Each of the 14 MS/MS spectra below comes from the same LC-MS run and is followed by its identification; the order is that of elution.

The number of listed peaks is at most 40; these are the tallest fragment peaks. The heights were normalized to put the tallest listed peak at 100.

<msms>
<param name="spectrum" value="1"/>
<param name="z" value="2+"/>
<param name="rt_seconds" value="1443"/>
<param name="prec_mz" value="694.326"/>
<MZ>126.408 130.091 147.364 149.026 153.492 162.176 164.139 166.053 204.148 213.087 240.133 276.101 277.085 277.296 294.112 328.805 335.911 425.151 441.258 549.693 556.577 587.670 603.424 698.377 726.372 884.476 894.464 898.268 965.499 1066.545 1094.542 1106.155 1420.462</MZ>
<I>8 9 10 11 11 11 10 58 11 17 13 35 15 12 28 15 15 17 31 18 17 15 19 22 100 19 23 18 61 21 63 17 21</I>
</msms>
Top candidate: AAAARPGMPAAEQM[Oxidation]
Estimated confidence: probable
Ions assigned: 166.053 is y(1) +M[Oxidation], 294.112 is y(2) +Q, 441.258 is b(5), 726.372 is b(8) +PGM, 894.464 is b(10) +PA, 965.499 is b(11) +A, 1094.542 is b(12) +E, 276.101 is y(2)-H2O, 277.085 is y(2)-NH3, 698.377 is a(8), 1066.545 is a(12), 240.133 is int(PAA)

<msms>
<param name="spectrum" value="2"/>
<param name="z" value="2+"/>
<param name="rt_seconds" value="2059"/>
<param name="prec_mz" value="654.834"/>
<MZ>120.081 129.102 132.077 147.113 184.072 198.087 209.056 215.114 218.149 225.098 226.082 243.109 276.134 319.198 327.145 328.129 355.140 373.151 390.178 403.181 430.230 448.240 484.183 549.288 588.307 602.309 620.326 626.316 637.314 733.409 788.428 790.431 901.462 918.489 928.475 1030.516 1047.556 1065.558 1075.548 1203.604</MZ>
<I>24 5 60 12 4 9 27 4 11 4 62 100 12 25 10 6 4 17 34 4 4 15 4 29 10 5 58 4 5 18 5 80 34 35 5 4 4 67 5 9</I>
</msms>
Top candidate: NQFQGIATETAK via the M+1 peak
Estimated confidence: secure
Ions assigned: 147.113 is y(1) +K, 218.149 is y(2) +A, 319.198 is y(3) +T, 448.240 is y(4) +E, 549.288 is y(5) +T, 620.326 is y(6) +A, 733.409 is y(7) +I, 790.431 is y(8) +G, 918.489 is y(9) +Q, 1065.558 is y(10) +F, 243.109 is b(2) +NQ, 390.178 is b(3) +F, 129.102 is y(1)-H2O, 430.230 is y(4)-H2O, 602.309 is y(6)-H2O, 901.462 is y(9)-NH3, 1047.556 is y(10)-H2O, 588.307 is y(11)-H2O++, 225.098 is b(2)-H2O, 226.082 is b(2)-NH3, 373.151 is b(3)-NH3, 215.114 is a(2), 276.134 is int(QF), 403.181 is int(ATET), 120.081 is imm. F

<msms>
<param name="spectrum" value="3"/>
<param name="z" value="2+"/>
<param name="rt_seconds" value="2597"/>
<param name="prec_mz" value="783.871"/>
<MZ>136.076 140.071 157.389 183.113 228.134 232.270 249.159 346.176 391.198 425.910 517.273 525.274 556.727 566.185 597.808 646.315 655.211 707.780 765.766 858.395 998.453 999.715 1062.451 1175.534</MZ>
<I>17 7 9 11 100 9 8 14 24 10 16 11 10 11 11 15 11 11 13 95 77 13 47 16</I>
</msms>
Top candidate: INYIGM[Oxidation]PDEAAAER via the M+1 peak
Estimated confidence: probable
Ions assigned: 517.273 is y(5), 646.315 is y(6) +E, 858.395 is y(8) +PD, 1062.451 is y(10) +GM[Oxidation], 1175.534 is y(11) +I, 228.134 is b(2) +IN, 391.198 is b(3) +Y, 998.453 is y(10)-CH4SO, 136.076 is imm. Y

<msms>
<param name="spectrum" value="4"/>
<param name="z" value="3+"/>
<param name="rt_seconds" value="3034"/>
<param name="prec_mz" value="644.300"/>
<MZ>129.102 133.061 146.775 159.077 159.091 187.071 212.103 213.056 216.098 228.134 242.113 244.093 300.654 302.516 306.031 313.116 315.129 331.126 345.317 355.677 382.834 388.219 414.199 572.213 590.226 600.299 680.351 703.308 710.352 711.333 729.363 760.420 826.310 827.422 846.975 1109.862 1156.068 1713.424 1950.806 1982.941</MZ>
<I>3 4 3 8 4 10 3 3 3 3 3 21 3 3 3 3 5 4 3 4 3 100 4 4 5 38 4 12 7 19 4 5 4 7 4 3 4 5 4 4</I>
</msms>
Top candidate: DAGSMGAIGDTQVQPDPGSK
Estimated confidence: probable
Ions assigned: 388.219 is y(4), 600.299 is y(6) +PD, 300.654 is y(6)++, 827.422 is y(8) +VQ, 187.071 is b(2) +DA, 244.093 is b(3) +G, 331.126 is b(4) +S, 590.226 is b(7) +MGA, 703.308 is b(8) +I, 129.102 is y(1)-H2O, 710.352 is y(7)-H2O, 711.333 is y(7)-NH3, 355.677 is y(7)-H2O++, 313.116 is b(4)-H2O, 572.213 is b(7)-H2O, 159.077 is a(2), 216.098 is a(3), 228.134 is int(QV), 242.113 is int(PGS)

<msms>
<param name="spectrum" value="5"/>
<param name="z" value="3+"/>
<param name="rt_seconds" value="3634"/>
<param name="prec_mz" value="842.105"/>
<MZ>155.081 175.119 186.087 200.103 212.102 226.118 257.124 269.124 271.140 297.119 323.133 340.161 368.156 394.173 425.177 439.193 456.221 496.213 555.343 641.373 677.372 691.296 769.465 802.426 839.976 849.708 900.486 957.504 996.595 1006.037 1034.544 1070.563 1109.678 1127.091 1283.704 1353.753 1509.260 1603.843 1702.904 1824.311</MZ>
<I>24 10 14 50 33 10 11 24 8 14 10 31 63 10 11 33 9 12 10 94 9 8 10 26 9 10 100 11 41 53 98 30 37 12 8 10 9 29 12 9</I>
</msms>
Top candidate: GAAANAGPNPVSYEDIGGLKPQLQR via the M+1 peak
Estimated confidence: secure
Ions assigned: 175.119 is y(1) +R, 641.373 is y(5), 769.465 is y(6) +K, 996.595 is y(9) +GGL, 1109.678 is y(10) +I, 555.343 is y(10)++, 1353.753 is y(12) +ED, 677.372 is y(12)++, 1603.843 is y(14) +SY, 802.426 is y(14)++, 1702.904 is y(15) +V, 900.486 is y(16)++ +P, 957.504 is y(17)++ +N, 1006.037 is y(18)++ +P, 1034.544 is y(19)++ +G, 1127.091 is y(21)++ +NA, 200.103 is b(3) +GAA, 271.140 is b(4) +A, 456.221 is b(6) +NA, 368.156 is b(5)-NH3, 439.193 is b(6)-NH3, 496.213 is b(7)-NH3, 155.081 is int(GP), 186.087 is int(AN), 212.102 is int(PN), 226.118 is int(PQ), 257.124 is int(AAN), 269.124 is int(GPN), 340.161 is int(NAGP), 691.296 is int(PVSYED)

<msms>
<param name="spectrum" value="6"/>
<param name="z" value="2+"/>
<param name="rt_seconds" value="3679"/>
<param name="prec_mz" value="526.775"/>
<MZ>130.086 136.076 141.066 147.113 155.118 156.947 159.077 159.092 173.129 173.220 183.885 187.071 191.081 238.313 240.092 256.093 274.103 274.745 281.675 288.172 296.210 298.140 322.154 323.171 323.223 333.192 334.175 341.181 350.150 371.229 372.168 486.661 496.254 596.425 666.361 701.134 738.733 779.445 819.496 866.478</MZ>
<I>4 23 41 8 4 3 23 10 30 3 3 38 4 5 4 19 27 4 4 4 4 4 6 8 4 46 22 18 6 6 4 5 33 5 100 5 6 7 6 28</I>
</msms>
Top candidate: ADSIGLYWK
Estimated confidence: secure
Ions assigned: 147.113 is y(1) +K, 333.192 is y(2) +W, 496.254 is y(3) +Y, 666.361 is y(5) +GL, 779.445 is y(6) +I, 866.478 is y(7) +S, 187.071 is b(2) +AD, 274.103 is b(3) +S, 130.086 is y(1)-NH3, 256.093 is b(3)-H2O, 159.077 is a(2), 322.154 is int(YW-CO), 334.175 is int(GLY), 350.150 is int(YW), 371.229 is int(SIGL), 136.076 is imm. Y, 159.092 is imm. W

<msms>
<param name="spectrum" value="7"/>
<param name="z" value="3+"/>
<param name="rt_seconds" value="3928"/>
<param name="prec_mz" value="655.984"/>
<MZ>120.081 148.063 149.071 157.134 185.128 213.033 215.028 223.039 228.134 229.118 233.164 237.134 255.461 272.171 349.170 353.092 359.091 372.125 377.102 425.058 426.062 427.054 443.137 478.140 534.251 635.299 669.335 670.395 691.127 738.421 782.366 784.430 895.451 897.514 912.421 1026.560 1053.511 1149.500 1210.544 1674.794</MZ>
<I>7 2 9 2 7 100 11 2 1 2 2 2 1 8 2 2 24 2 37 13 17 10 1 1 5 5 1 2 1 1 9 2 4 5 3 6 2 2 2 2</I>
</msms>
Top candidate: VHLDGFDQSALFTGQSDK via the M+1 peak
Estimated confidence: probable
Ions assigned: 349.170 is y(3) +SDK, 534.251 is y(5) +GQ, 635.299 is y(6) +T, 782.366 is y(7) +F, 895.451 is y(8) +L, 1053.511 is y(10) +SA, 237.134 is b(2) +VH, 669.335 is b(6), 912.421 is b(8) +DQ, 120.081 is imm. F

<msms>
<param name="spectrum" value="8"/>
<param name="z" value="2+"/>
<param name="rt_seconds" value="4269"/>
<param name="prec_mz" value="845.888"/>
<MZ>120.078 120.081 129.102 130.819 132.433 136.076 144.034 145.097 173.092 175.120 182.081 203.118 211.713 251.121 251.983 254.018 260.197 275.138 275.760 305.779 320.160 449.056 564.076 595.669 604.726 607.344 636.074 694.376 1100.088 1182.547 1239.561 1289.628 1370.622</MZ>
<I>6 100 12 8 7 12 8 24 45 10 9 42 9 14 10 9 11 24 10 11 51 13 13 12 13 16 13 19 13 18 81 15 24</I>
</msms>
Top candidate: TAFMGGDGMQSAEFLK via the M+1 peak
Estimated confidence: probable
Ions assigned: 260.197 is y(2) +LK, 607.344 is y(5) +AEF, 694.376 is y(6) +S, 1182.547 is y(11), 1239.561 is y(12) +G, 173.092 is b(2) +TA, 320.160 is b(3) +F, 129.102 is y(1)-H2O, 145.097 is a(2), 120.081 is imm. F

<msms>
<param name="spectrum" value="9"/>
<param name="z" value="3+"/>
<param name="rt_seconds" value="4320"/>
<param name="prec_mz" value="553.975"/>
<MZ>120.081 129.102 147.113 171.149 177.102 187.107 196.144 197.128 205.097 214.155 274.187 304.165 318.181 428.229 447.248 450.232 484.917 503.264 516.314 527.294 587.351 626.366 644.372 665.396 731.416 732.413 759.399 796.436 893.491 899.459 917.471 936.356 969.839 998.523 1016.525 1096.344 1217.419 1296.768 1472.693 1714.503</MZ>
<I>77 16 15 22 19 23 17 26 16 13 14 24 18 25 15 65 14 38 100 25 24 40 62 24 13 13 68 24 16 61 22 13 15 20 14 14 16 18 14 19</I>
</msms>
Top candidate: QLGFVVVGTN[Deamidated]GAGAQIK
Estimated confidence: probable
Ions assigned: 147.113 is y(1) +K, 516.314 is y(5), 587.351 is y(6) +A, 759.399 is y(8) +N[Deamidated]G, 917.471 is y(10) +GT, 644.372 is b(6), 129.102 is y(1)-H2O, 899.459 is y(10)-H2O, 450.232 is y(10)-H2O++, 428.229 is b(4)-H2O, 527.294 is b(5)-H2O, 626.366 is b(6)-H2O, 998.523 is b(10)-H2O, 214.155 is a(2), 177.102 is int(GF-CO), 205.097 is int(GF), 304.165 is int(GFV), 318.181 is int(LGF), 120.081 is imm. F

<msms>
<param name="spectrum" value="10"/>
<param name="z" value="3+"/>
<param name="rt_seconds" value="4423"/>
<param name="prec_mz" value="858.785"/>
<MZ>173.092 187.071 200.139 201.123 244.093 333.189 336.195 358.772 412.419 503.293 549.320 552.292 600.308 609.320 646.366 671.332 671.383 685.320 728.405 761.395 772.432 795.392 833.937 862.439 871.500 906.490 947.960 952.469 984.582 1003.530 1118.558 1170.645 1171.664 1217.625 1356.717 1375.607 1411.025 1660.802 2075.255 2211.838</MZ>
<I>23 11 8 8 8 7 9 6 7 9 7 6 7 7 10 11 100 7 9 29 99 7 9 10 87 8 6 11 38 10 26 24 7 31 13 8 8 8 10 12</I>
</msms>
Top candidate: DPHIQGLTQQVGEGELVTPAGLASR via the M+1 peak
Estimated confidence: probable
Ions assigned: 333.189 is y(3) +ASR, 503.293 is y(5) +GL, 671.383 is y(7) +PA, 336.195 is y(7)++, 772.432 is y(8) +T, 871.500 is y(9) +V, 984.582 is y(10) +L, 1170.645 is y(12) +GE, 1356.717 is y(14) +GE, 761.395 is b(7), 862.439 is b(8) +T, 1118.558 is b(10) +QQ, 1217.625 is b(11) +V, 609.320 is b(11)++, 600.308 is b(11)-H2O++, 187.071 is int(GE), 201.123 is int(VT), 244.093 is int(GEG), 646.366 is int(PHIQGL)

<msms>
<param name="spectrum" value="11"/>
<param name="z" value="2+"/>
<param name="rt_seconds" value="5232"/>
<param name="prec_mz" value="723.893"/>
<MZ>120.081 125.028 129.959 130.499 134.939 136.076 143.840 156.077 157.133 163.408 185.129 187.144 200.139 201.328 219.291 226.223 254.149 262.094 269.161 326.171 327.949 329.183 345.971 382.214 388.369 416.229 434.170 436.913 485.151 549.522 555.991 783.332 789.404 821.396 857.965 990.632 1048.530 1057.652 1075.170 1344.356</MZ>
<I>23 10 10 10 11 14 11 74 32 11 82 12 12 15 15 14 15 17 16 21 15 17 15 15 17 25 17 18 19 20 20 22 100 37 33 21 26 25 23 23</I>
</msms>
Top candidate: LALTNINQYFLH
Estimated confidence: secure
Ions assigned: 156.077 is y(1) +H, 269.161 is y(2) +L, 416.229 is y(3) +F, 821.396 is y(6) +NQY, 1048.530 is y(8) +NI, 185.129 is b(2) +LA, 157.133 is a(2), 329.183 is int(LTN), 120.081 is imm. F, 136.076 is imm. Y

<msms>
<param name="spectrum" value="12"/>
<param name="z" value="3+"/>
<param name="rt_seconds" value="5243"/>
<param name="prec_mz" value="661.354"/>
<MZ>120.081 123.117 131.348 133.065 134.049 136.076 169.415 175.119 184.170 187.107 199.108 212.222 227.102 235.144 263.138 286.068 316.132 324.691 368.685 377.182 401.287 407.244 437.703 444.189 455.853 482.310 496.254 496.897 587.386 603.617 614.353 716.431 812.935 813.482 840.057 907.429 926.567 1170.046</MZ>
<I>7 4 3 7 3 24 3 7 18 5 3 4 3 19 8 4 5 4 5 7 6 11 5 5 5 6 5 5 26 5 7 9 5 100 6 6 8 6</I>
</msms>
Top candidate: VYNFSAGPAM[Oxidation]LPESVLLR via the M+2 peak
Estimated confidence: probable
Ions assigned: 175.119 is y(1) +R, 401.287 is y(3) +LL, 587.386 is y(5) +SV, 716.431 is y(6) +E, 813.482 is y(7) +P, 407.244 is y(7)++, 926.567 is y(8) +L, 263.138 is b(2) +VY, 377.182 is b(3) +N, 907.429 is b(9), 235.144 is a(2), 187.107 is int(SV), 199.108 is int(PE-CO), 227.102 is int(PE), 316.132 is int(PAM[Oxidation]), 120.081 is imm. F, 136.076 is imm. Y

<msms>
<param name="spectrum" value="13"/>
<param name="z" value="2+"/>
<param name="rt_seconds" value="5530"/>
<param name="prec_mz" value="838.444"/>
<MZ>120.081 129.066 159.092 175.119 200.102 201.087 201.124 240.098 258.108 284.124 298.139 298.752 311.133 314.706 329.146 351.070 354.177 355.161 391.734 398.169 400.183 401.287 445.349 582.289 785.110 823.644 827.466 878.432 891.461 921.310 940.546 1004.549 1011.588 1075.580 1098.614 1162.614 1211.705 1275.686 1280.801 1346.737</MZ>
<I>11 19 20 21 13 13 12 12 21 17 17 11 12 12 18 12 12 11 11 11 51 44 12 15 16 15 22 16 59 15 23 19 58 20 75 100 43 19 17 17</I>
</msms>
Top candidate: GAEAALSALEM[Oxidation]VDLLR via the M+1 peak
Estimated confidence: secure
Ions assigned: 175.119 is y(1) +R, 401.287 is y(3) +LL, 891.461 is y(7), 1004.549 is y(8) +L, 1075.580 is y(9) +A, 1162.614 is y(10) +S, 1346.737 is y(12) +AL, 129.066 is b(2) +GA, 258.108 is b(3) +E, 329.146 is b(4) +A, 400.183 is b(5) +A, 827.466 is y(7)-CH4SO, 940.546 is y(8)-CH4SO, 1011.588 is y(9)-CH4SO, 1098.614 is y(10)-CH4SO, 1211.705 is y(11)-CH4SO, 240.098 is b(3)-H2O, 311.133 is b(4)-H2O, 582.289 is b(7)-H2O, 201.087 is int(AE), 201.124 is int(LS)

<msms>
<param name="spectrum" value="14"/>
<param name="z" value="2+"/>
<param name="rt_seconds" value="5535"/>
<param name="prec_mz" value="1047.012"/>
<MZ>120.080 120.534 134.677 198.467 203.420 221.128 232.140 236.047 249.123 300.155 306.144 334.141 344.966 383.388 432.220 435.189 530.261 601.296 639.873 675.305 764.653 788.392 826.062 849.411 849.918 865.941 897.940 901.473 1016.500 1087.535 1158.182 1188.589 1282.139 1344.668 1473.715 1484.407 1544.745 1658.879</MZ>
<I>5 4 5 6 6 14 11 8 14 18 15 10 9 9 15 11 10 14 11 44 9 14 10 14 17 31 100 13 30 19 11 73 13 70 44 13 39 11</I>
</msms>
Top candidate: TFGELAEGVTADLIGADAEGR via the M+1 peak
Estimated confidence: secure
Ions assigned: 232.140 is y(2) +GR, 432.220 is y(4) +AE, 675.305 is y(7) +GAD, 788.392 is y(8) +I, 901.473 is y(9) +L, 1016.500 is y(10) +D, 1087.535 is y(11) +A, 1188.589 is y(12) +T, 1344.668 is y(14) +GV, 1473.715 is y(15) +E, 1544.745 is y(16) +A, 249.123 is b(2) +TF, 306.144 is b(3) +G, 435.189 is b(4) +E, 530.261 is b(5)-H2O, 601.296 is b(6)-H2O, 221.128 is a(2), 300.155 is int(GEL), 334.141 is int(FGE), 120.080 is imm. F

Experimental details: This one is from Candidatus Thiodictyon syntrophicum str. Cad16. Conditions of this sample: strain: Cad16T; genome: GCA_002813775.1; material: cells from in situ dialysis bag culture; medium: autotrophic Pfennig's medium II; setting: Lake Cadagno chemocline, in situ. Protein cleavage by trypsin. Precursors were fragmented using HCD; instrument: Q Exactive.